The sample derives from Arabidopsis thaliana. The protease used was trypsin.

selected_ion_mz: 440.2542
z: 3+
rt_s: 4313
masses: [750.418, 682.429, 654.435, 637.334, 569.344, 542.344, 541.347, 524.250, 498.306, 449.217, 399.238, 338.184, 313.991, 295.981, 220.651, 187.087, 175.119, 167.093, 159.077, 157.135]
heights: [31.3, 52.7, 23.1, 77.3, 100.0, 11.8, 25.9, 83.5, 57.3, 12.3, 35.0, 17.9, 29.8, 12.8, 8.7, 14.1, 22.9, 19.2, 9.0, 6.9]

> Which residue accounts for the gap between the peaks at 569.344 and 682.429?
The interval measures 113.085 and matches leucine or isoleucine (L/I), residue mass 113.084.

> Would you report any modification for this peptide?
Yes. To report: carbamidomethylation on E8.

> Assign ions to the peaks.
175.119 [y1], 338.184 [y2], 399.238 [b3], 498.306 [b4], 524.250 [y3], 541.347 [a5], 569.344 [b5], 637.334 [y4], 654.435 [a6], 682.429 [b6], 750.418 [y5]

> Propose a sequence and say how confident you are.
RIEVALIE[Carbamidomethyl]YR [fairly confident, 90%]

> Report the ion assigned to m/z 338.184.
The signal at m/z 338.184 corresponds to y2, namely the last 2 residues (YR), charge 1+.

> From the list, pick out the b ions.
b3, b4, b5 and b6.

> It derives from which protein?
Protein RRC1 (RRC1, Q9C5J3), residues 801 to 810 (not unique: other genes encoding it, 1).

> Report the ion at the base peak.
Ion: b5. m/z: 569.344. Corresponds to the first 5 residues (RIEVA), charge 1+.